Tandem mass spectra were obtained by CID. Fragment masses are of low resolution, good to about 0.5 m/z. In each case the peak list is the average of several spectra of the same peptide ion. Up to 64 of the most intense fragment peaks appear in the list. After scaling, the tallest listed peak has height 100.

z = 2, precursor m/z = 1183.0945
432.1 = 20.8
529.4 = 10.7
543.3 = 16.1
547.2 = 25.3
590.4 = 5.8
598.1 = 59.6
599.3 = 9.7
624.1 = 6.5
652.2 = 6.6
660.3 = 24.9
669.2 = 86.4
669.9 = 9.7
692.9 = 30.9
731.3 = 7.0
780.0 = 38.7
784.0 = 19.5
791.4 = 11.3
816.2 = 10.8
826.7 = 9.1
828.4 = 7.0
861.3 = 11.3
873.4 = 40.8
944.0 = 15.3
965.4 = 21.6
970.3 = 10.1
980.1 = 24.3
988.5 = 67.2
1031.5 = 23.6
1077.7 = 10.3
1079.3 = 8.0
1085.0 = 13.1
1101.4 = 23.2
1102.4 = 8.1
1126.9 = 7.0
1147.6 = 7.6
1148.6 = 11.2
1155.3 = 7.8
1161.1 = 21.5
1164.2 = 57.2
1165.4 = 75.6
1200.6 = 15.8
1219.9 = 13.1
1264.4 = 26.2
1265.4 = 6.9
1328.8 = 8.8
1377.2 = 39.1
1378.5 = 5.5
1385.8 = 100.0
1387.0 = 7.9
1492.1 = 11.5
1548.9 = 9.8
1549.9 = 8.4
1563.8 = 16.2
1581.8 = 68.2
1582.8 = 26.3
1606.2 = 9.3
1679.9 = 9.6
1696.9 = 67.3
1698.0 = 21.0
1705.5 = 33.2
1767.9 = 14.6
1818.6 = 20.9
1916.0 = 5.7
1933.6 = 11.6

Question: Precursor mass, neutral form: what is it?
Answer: Neutral mass = 2 × (m/z − 1.00728) = 2364.174 Da.

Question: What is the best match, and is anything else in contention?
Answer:
  Q(pyro)VC(cam)NLADPVGQVIDGGVLDSGLR - 99%

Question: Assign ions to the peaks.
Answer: y4 432.1, y5 547.2, y6 660.3, y8 816.2, y9 873.4, y10 988.5, y11 1101.4, y12 1200.6, y13 1328.8, y14 1385.8, y16 1581.8, y16^2 791.4, y17 1696.9, y18 1767.9, b5 598.1, b6 669.2, b7 784.0, b9 980.1, b11 1165.4, b12 1264.4, b17 1705.5, b18 1818.6, b19 1933.6, y10-18 970.3, y16-18 1563.8, b6-17 652.2, b11-18 1147.6, b19-18 1916.0, y11 M+1 1102.4, b12 M+1 1265.4, y14 M+1 1387.0, y16 M+1 1582.8, y17 M+1 1698.0

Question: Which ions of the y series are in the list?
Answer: y4, y5, y6, y8, y9, y10, y11, y12, y13, y14, y16, y17 and y18.